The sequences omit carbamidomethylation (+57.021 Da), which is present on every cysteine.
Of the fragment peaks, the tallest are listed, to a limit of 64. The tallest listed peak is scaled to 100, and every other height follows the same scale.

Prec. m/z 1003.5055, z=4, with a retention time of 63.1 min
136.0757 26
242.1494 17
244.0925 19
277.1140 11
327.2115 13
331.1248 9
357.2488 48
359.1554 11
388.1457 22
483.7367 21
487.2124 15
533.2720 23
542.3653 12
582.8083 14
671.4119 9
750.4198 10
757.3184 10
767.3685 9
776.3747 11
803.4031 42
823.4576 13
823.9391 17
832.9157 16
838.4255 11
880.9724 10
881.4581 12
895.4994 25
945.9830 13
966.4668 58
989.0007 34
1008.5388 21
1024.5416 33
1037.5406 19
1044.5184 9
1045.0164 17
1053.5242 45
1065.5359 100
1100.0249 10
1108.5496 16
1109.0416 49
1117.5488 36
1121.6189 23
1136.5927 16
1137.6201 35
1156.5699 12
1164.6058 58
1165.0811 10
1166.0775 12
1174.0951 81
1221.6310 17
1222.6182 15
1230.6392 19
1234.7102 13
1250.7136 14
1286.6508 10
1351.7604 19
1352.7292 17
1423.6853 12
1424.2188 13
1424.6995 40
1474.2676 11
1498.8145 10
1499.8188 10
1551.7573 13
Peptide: GLRPYTDYVVGSDQILQESEDFFTLIESHEGKPLK 99%
PTMs: none
Chemical formula: C181H276N44O59
Error: -0.5 ppm
Protein match: Golgi reassembly-stacking protein 1 (GORASP1, Q9BQQ3)
Residues: 128-162
Ion assignments:
136.0757,imm. Y
242.1494,int. QI
244.0925,int. DQ
327.2115,b3
331.1248,int. SDQ
357.2488,y3
359.1554,int. VGSD
388.1457,int. GSDQ
483.7367,b8^2
533.2720,b9^2
542.3653,y5
582.8083,b10^2
671.4119,y6
767.3685,b14-H2O^2
776.3747,b14^2
803.4031,b7
823.4576,y14^2
832.9157,b15^2
880.9724,y15^2
895.4994,y8
966.4668,b8
989.0007,y17^2
1024.5416,y9
1037.5406,a9
1044.5184,y18-H2O^2
1045.0164,y18-NH3^2
1053.5242,y18^2
1065.5359,b9
1108.5496,y29^3
1109.0416,y19-NH3^2
1117.5488,y19^2
1137.6201,y10
1164.6058,b10
1165.0811,y20-H2O^2
1174.0951,y20^2
1221.6310,b11
1230.6392,y21^2
1250.7136,y11
1351.7604,y12
1423.6853,b13
1424.2188,y25^2
1498.8145,y13
1499.8188,y13+i
1551.7573,b14

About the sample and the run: Organism(s): Homo sapiens. Fragmentation | HCD.